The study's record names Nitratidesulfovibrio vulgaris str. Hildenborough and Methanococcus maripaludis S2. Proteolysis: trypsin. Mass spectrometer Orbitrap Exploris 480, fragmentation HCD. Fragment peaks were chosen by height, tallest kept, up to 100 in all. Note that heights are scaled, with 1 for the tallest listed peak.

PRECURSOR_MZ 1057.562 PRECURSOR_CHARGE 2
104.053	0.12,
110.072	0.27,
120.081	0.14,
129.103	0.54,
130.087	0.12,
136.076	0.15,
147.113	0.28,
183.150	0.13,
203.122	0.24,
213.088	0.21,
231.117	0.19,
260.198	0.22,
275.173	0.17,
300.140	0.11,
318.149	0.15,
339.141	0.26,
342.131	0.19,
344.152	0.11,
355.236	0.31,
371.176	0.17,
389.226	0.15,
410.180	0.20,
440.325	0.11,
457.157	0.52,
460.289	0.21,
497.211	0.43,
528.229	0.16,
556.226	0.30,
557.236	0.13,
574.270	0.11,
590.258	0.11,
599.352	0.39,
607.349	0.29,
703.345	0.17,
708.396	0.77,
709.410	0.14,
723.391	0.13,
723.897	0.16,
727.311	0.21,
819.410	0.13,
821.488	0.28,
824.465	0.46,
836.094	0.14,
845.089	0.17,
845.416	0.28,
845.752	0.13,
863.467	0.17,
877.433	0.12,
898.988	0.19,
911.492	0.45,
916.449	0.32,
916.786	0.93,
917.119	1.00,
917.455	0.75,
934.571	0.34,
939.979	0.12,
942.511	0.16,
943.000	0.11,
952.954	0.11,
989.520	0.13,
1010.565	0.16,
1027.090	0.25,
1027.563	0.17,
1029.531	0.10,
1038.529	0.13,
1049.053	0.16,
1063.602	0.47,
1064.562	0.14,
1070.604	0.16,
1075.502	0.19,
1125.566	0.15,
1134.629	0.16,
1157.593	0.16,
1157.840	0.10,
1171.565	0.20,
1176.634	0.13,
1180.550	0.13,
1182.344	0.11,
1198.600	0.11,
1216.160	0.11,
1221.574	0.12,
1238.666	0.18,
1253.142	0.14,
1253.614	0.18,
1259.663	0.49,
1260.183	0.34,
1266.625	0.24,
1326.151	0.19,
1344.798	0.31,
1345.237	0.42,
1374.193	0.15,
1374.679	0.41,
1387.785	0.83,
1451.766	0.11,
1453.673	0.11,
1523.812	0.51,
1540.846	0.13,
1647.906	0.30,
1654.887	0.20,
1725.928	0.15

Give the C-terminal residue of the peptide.
Lysine, i.e. K.

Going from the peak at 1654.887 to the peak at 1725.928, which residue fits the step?
The peaks are 71.041 apart, matching alanine (A) with residue mass 71.037.

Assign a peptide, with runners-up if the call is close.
{"MVSAANH(ox)PNIELITFAEIK": "99%"}

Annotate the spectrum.
104.053 = immonium M | 110.072 = immonium H | 120.081 = immonium F | 129.103 = y1-H2O+ | 130.087 = y1-NH3+ | 147.113 = y1+ | 203.122 = a2+ | 231.117 = b2+ | 260.198 = y2+ | 300.140 = b3-H2O+ | 318.149 = b3+ | 339.141 = int(ANH(ox)) | 371.176 = b4-H2O+ | 410.180 = int(AANH(ox)) | 557.236 = b6-NH3+ | 574.270 = b6+ | 607.349 = y5+ | 708.396 = y6+ | 819.410 = b15-NH3++ | 821.488 = y7+ | 863.467 = y15++ | 898.988 = y16++ | 934.571 = y8+ | 942.511 = y17++ | 1049.053 = precursor-NH3++ | 1063.602 = y9+ | 1180.550 = b11+ | 1387.785 = y12+ | 1523.812 = y13-NH3+ | 1540.846 = y13+ | 1654.887 = y14+ | 1725.928 = y15+

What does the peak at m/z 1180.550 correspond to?
Peak at m/z 1180.550, assigned b11+: the first 11 residues (MVSAANHPNIE), charge 1+.